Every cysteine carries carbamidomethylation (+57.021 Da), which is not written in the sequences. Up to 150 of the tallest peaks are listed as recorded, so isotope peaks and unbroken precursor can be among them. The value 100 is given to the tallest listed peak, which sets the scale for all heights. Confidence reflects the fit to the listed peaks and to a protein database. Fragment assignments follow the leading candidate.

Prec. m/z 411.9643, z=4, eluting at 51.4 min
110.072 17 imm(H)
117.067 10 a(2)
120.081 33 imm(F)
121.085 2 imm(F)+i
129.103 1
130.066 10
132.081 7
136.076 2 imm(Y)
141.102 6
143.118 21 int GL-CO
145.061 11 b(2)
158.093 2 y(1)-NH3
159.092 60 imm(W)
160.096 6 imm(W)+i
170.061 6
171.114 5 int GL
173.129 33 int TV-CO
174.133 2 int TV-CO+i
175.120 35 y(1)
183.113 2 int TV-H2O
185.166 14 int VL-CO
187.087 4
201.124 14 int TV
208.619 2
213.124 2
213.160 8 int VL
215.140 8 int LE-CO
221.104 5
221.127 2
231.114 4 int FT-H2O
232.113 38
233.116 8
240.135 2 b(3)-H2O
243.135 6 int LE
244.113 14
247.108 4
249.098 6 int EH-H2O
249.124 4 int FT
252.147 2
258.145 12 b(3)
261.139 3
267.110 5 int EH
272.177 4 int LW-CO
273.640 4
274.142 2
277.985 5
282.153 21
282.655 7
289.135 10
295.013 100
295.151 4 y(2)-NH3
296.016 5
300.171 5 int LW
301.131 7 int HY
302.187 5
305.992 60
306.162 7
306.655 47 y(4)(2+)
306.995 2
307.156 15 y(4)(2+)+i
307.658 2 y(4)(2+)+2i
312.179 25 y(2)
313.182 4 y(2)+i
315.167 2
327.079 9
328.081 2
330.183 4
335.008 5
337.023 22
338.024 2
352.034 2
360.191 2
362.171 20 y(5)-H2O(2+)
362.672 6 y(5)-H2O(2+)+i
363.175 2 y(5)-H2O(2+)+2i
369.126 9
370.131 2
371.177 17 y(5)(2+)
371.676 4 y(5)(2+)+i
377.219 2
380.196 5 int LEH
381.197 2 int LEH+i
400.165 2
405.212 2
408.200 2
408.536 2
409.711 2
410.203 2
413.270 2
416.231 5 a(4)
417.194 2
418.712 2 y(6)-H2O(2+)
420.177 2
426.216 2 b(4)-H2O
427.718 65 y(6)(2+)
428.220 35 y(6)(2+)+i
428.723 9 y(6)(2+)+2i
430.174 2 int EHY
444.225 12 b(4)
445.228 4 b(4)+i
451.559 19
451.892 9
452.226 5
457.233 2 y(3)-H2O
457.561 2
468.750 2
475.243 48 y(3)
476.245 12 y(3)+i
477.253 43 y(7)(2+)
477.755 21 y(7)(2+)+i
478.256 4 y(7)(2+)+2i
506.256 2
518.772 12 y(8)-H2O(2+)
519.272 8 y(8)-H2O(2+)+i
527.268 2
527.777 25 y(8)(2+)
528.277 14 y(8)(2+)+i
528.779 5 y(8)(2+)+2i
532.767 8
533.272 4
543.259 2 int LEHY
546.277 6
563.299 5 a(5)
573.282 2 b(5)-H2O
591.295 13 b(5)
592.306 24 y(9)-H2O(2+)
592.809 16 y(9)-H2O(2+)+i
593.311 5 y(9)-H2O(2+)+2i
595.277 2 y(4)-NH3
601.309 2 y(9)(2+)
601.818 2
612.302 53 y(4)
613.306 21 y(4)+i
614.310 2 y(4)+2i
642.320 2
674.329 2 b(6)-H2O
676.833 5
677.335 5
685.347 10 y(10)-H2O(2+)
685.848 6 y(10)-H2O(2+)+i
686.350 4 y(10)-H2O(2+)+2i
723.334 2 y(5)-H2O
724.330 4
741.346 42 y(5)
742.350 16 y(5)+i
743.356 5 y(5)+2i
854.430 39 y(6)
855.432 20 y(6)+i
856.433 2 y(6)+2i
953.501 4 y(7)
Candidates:
* SGLWFTVLEHYHR (99%)
Modified residues: none; Formula: C78H109N21O19; Calculated monoisotopic mass: 1643.8209 Da; Error: +4.4 ppm; Share of listed intensity explained: 69%; Cleavages seen: 11 of 12; Protein: Myosin-binding protein H-like (MYBPHL, A2RUH7); Protein positions: 189-201

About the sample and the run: Material from Homo sapiens was analysed. The peptides result from digestion with trypsin. Peptides were fragmented with HCD.